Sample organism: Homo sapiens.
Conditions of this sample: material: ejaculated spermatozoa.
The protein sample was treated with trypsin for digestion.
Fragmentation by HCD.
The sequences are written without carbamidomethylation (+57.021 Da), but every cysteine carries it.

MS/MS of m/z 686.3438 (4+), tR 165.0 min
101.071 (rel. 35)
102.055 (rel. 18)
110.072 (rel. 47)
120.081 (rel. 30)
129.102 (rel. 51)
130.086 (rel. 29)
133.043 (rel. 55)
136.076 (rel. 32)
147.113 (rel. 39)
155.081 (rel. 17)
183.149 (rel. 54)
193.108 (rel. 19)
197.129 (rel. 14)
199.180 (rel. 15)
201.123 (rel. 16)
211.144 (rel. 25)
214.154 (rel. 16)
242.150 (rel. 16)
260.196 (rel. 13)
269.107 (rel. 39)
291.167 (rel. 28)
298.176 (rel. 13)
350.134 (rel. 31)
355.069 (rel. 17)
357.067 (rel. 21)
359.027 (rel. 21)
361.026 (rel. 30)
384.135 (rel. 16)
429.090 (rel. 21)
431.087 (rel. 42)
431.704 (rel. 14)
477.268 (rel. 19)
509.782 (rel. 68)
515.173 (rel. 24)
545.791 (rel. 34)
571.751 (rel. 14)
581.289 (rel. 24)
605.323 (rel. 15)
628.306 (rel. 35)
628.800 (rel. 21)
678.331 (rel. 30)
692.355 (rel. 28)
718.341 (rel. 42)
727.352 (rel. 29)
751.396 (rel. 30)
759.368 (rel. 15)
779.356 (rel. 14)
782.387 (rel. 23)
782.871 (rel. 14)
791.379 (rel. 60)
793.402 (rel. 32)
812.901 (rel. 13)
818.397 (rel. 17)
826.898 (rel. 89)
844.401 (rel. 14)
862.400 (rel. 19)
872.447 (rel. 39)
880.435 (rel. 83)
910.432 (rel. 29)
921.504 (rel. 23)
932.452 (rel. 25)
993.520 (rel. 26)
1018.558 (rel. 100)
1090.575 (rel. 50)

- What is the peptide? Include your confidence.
  HMDMLTAADRLPTQAPLSTSQSVSGK
Reliability: 0.99

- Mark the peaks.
  - 147.113: y1
- 291.167: y3
- 477.268: y5
- 605.323: y6
- 692.355: y7
- 793.402: y8
- 880.435: y9
- 993.520: y10
- 1090.575: y11
- 545.791: y11++
- 269.107: b2
- 384.135: b3
- 515.173: b4
- 571.751: b10++
- 628.306: b11++
- 727.352: b13++
- 791.379: b14++
- 826.898: b15++
- 129.102: y1-H2O
- 130.086: y1-NH3
- 718.341: b13-H2O++
- 782.871: b14-NH3++
- 183.149: internal-LP-CO
- 201.123: internal-LS
- 211.144: internal-LP
- 298.176: internal-PLS
- 101.071: imm(Q)
- 110.072: imm(H)

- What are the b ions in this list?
  b2, b3, b4, b10, b11, b13, b14 and b15.

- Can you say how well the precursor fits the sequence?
  theoretical_mz=686.3442; error=-0.6 ppm.

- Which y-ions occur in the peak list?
  y1, y3, y5, y6, y7, y8, y9, y10 and y11.